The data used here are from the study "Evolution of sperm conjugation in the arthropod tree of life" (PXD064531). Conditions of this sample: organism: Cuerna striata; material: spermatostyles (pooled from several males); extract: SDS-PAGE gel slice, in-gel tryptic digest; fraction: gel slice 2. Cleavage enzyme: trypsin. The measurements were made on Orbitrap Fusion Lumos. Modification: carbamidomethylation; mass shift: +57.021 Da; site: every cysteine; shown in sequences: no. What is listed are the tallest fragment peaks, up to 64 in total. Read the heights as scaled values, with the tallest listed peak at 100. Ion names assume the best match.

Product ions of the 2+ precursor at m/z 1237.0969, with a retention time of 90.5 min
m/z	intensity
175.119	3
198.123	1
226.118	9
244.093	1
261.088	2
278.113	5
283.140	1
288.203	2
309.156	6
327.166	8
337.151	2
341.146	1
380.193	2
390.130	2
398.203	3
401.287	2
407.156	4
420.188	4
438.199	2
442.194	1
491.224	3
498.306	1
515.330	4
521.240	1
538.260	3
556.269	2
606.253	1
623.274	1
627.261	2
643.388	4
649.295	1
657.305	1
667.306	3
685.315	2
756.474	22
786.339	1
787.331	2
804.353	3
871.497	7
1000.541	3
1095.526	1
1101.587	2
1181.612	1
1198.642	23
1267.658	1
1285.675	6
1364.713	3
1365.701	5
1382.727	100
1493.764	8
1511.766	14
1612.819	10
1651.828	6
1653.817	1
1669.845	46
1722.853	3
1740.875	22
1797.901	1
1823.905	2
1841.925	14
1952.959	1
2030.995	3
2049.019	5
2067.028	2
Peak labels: 175.119 is y1 | 288.203 is y2 | 401.287 is y3 | 515.330 is y4 | 643.388 is y5 | 756.474 is y6 | 871.497 is y7 | 1000.541 is y8 | 1101.587 is y9 | 1198.642 is y10 | 1285.675 is y11 | 1382.727 is y12 | 1511.766 is y13 | 1612.819 is y14 | 1669.845 is y15 | 1740.875 is y16 | 1841.925 is y17 | 2067.028 is y19 | 278.113 is b2 | 407.156 is b3 | 804.353 is b7 | 498.306 is y4-17 | 1181.612 is y10-17 | 1267.658 is y11-18 | 1364.713 is y12-18 | 1365.701 is y12-17 | 1493.764 is y13-18 | 1651.828 is y15-18 | 1722.853 is y16-18 | 1823.905 is y17-18 | 1952.959 is y18-17 | 2049.019 is y19-18 | 261.088 is b2-17 | 390.130 is b3-17 | 786.339 is b7-18 | 787.331 is b7-17 | 198.123 is int PQ-28 | 226.118 is int PQ | 244.093 is int NE | 309.156 is int PQT-18 | 327.166 is int PQT | 341.146 is int NEP | 398.203 is int PQTA | 556.269 is int PQTAGT | 627.261 is int PSPTED
Ranked matches:
#1 YNEPQTAGTEPSPTEDIQNLLR | 0.99
Modified residues: none
Theoretical neutral mass: 2472.1769 Da
Bonds covered: 19 of 21
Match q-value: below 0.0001
Protein: Uncharacterized protein (g.24524, A0A1B6FXI1)
Residues: 587-608
Neutral mass: 2472.179 Da